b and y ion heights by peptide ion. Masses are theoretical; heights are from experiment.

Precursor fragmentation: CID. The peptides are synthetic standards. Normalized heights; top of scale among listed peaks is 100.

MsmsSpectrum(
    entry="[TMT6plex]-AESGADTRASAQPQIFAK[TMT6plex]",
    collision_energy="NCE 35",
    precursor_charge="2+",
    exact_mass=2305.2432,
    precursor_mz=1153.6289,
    ms2=[(1930.982, 10, "b_17"), (1877.008, 4, "y_16"), (1859.945, 6, "b_16"), (1789.976, 3, "y_15"), (1712.876, 10, "b_15"), (1661.917, 1, "y_13"), (1599.792, 6, "b_14"), (1546.890, 65, "y_12"), (1471.734, 2, "b_13"), (1445.843, 3, "y_11"), (1374.681, 26, "b_12"), (1289.741, 8, "y_10"), (1246.623, 6, "b_11"), (1218.704, 5, "y_9"), (1131.672, 13, "y_8"), (1088.553, 6, "b_9"), (1060.635, 5, "y_7"), (1017.516, 5, "b_8"), (1003.529, 2, "y_17++"), (965.995, 8, "b_17++"), (939.008, 16, "y_16++"), (932.577, 35, "y_6"), (930.476, 8, "b_16++"), (895.492, 4, "y_15++"), (866.981, 2, "y_14++"), (861.415, 2, "b_7"), (856.942, 6, "b_15++"), (835.524, 1, "y_5"), (831.462, 2, "y_13++"), (800.400, 7, "b_14++"), (773.949, 100, "y_12++"), (760.367, 60, "b_6"), (723.425, 3, "y_11++"), (707.465, 5, "y_4"), (687.844, 2, "b_12++"), (645.341, 3, "b_5"), (594.381, 12, "y_3"), (574.303, 2, "b_4"), (517.282, 2, "b_3"), (447.313, 8, "y_2"), (430.250, 5, "b_2"), (376.276, 8, "y_1")]
)

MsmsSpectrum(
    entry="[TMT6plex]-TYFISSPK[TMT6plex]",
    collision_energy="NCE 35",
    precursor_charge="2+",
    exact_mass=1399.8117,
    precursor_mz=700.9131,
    ms2=[(1070.608, 33, "y_7"), (1025.551, 16, "b_7"), (928.498, 30, "b_6"), (907.545, 53, "y_6"), (841.466, 37, "b_5"), (760.477, 49, "y_5"), (754.434, 59, "b_4"), (647.393, 100, "y_4"), (641.350, 68, "b_3"), (560.361, 30, "y_3"), (494.281, 35, "b_2"), (473.328, 92, "y_2"), (376.276, 45, "y_1"), (331.218, 26, "b_1")]
)

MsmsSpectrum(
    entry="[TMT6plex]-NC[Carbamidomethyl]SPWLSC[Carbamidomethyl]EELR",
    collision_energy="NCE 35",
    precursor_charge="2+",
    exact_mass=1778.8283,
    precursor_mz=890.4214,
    ms2=[(1605.724, 20, "b_11"), (1492.640, 49, "b_10"), (1436.630, 24, "y_11"), (1363.597, 25, "b_9"), (1276.599, 37, "y_10"), (1234.555, 8, "b_8"), (1189.567, 100, "y_9"), (1092.514, 11, "y_8"), (1074.524, 31, "b_7"), (987.492, 68, "b_6"), (906.435, 21, "y_7"), (874.408, 49, "b_5"), (793.351, 48, "y_6"), (706.319, 13, "y_5"), (688.329, 5, "b_4"), (595.287, 1, "y_9++"), (591.276, 44, "b_3"), (546.761, 2, "y_8++"), (546.288, 6, "y_4"), (504.244, 34, "b_2"), (417.246, 15, "y_3"), (344.213, 20, "b_1"), (288.203, 26, "y_2")]
)

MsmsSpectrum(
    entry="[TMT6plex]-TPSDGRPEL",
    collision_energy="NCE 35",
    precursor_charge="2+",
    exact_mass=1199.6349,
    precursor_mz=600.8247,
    ms2=[(870.432, 43, "y_8"), (843.452, 3, "b_6"), (687.351, 3, "b_5"), (686.347, 4, "y_6"), (630.330, 88, "b_4"), (571.320, 100, "y_5"), (535.277, 19, "b_8++"), (515.303, 3, "b_3"), (470.756, 3, "b_7++"), (422.230, 25, "b_6++"), (358.197, 7, "y_3"), (331.218, 20, "b_1")]
)

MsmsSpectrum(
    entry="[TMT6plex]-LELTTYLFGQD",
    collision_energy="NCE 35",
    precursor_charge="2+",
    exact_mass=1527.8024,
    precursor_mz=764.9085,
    ms2=[(1267.714, 17, "b_9"), (1210.692, 86, "b_8"), (1063.624, 100, "b_7"), (1057.520, 3, "y_9"), (950.540, 46, "b_6"), (944.436, 5, "y_8"), (843.388, 5, "y_7"), (787.476, 14, "b_5"), (742.341, 29, "y_6"), (686.429, 13, "b_4"), (585.381, 8, "b_3"), (579.277, 29, "y_5"), (472.297, 9, "b_2"), (466.193, 54, "y_4"), (319.125, 25, "y_3"), (262.103, 5, "y_2")]
)

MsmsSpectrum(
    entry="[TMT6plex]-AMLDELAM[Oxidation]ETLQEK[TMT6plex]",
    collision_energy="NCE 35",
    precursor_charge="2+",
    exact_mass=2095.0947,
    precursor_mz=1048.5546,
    ms2=[(1551.777, 20, "y_11"), (1436.750, 40, "y_10"), (1249.601, 40, "b_9"), (976.551, 40, "y_6"), (973.523, 60, "b_7"), (902.485, 60, "b_6"), (847.509, 60, "y_5"), (789.401, 40, "b_5"), (746.461, 40, "y_4"), (660.359, 100, "b_4"), (633.377, 40, "y_3"), (505.318, 40, "y_2"), (376.276, 60, "y_1")]
)

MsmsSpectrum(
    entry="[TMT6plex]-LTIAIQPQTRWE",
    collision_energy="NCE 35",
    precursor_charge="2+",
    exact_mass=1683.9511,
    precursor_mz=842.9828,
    ms2=[(1351.826, 2, "b_10"), (1342.711, 43, "y_11"), (1195.725, 6, "b_9"), (1128.580, 38, "y_9"), (1094.677, 5, "b_8"), (1057.542, 36, "y_8"), (966.619, 5, "b_7"), (944.458, 31, "y_7"), (869.566, 83, "b_6"), (816.400, 100, "y_6"), (769.456, 96, "b_11++"), (741.507, 63, "b_5"), (719.347, 8, "y_5"), (676.417, 75, "b_10++"), (671.859, 6, "y_11++"), (628.423, 62, "b_4"), (621.336, 4, "y_10++"), (591.289, 13, "y_4"), (564.793, 3, "y_9++"), (557.386, 35, "b_3"), (529.275, 7, "y_8++"), (490.241, 6, "y_3"), (472.733, 1, "y_7++"), (444.302, 3, "b_2"), (343.254, 35, "b_1"), (334.140, 3, "y_2")]
)

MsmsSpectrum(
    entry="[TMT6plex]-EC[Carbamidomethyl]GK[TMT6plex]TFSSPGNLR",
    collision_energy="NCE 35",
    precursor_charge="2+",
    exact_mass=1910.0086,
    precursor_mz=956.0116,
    ms2=[(1736.904, 35, "b_12"), (1623.820, 12, "b_11"), (1552.810, 23, "y_12"), (1509.777, 5, "b_10"), (1452.756, 1, "b_9"), (1392.780, 18, "y_11"), (1355.703, 39, "b_8"), (1335.758, 5, "y_10"), (1268.671, 31, "b_7"), (1181.639, 20, "b_6"), (1034.570, 12, "b_5"), (978.500, 29, "y_9"), (933.523, 81, "b_4"), (877.453, 82, "y_8"), (868.956, 53, "b_12++"), (812.414, 48, "b_11++"), (776.909, 100, "y_12++"), (755.392, 2, "b_10++"), (730.384, 27, "y_7"), (726.881, 4, "b_9++"), (696.893, 10, "y_11++"), (678.355, 11, "b_8++"), (668.383, 7, "y_10++"), (643.352, 24, "y_6"), (634.839, 14, "b_7++"), (591.323, 2, "b_6++"), (576.265, 5, "b_3"), (556.320, 45, "y_5"), (519.243, 7, "b_2"), (459.267, 2, "y_4"), (439.230, 1, "y_8++"), (365.696, 2, "y_7++"), (359.213, 8, "b_1"), (288.203, 1, "y_2")]
)

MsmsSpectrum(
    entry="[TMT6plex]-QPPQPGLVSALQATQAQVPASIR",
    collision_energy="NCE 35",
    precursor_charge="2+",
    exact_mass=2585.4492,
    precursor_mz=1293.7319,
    ms2=[(1945.070, 1, "b_17"), (1907.071, 14, "y_19"), (1810.018, 1, "y_18"), (1639.913, 4, "y_16"), (1540.844, 9, "y_15"), (1453.812, 3, "y_14"), (1445.831, 1, "b_12"), (1382.775, 4, "y_13"), (1317.773, 1, "b_11"), (1269.691, 3, "y_12"), (1204.689, 1, "b_10"), (1141.632, 5, "y_11"), (1115.121, 100, "y_22++"), (1070.595, 4, "y_10"), (1066.595, 1, "y_21++"), (1046.620, 2, "b_8"), (969.548, 2, "y_9"), (954.039, 1, "y_19++"), (947.551, 2, "b_7"), (841.489, 3, "y_8"), (770.452, 2, "y_7"), (680.393, 4, "b_4"), (642.393, 2, "y_6"), (543.325, 9, "y_5")]
)

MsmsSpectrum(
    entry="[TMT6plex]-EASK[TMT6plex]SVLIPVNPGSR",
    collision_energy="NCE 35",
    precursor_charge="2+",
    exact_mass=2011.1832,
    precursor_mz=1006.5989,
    ms2=[(1838.079, 2, "b_14"), (1653.985, 1, "y_14"), (1596.973, 3, "b_11"), (1582.948, 2, "y_13"), (1482.930, 1, "b_10"), (1286.808, 18, "b_8"), (1173.724, 8, "b_7"), (1138.658, 3, "y_11"), (1060.640, 3, "b_6"), (1051.626, 3, "y_10"), (961.572, 4, "b_5"), (952.557, 100, "y_9"), (919.543, 3, "b_14++"), (874.540, 2, "b_4"), (847.516, 2, "b_12++"), (839.473, 4, "y_8"), (827.496, 7, "y_14++"), (791.978, 1, "y_13++"), (726.389, 20, "y_7"), (643.908, 1, "b_8++"), (587.366, 1, "b_7++"), (430.250, 1, "b_2"), (416.225, 2, "y_4")]
)

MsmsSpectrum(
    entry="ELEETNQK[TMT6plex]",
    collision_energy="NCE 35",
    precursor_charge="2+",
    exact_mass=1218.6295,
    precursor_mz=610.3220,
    ms2=[(1090.594, 1, "y_7"), (977.510, 14, "y_6"), (848.468, 26, "y_5"), (844.368, 23, "b_7"), (719.425, 29, "y_4"), (716.310, 9, "b_6"), (618.377, 24, "y_3"), (545.801, 18, "y_7++"), (504.334, 34, "y_2"), (501.219, 8, "b_4"), (489.259, 32, "y_6++"), (424.737, 6, "y_5++"), (376.276, 100, "y_1"), (372.177, 9, "b_3"), (360.216, 4, "y_4++"), (243.134, 3, "b_2")]
)

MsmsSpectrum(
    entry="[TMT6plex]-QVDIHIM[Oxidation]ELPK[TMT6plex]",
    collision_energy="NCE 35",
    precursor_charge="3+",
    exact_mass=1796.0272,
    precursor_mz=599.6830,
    ms2=[(975.575, 8, "y_6"), (935.551, 3, "b_6"), (862.491, 14, "y_5"), (822.467, 15, "b_5"), (720.410, 1, "y_10++"), (715.455, 12, "y_4"), (685.408, 15, "b_4"), (662.860, 31, "b_9++"), (613.362, 76, "y_8++"), (606.318, 22, "b_8++"), (586.413, 9, "y_3"), (572.324, 100, "b_3"), (556.820, 10, "y_7++"), (541.797, 10, "b_7++"), (488.291, 4, "y_6++"), (473.328, 72, "y_2"), (468.279, 11, "b_6++"), (457.297, 1, "b_2"), (411.737, 28, "b_5++"), (376.276, 5, "y_1"), (358.229, 2, "b_1")]
)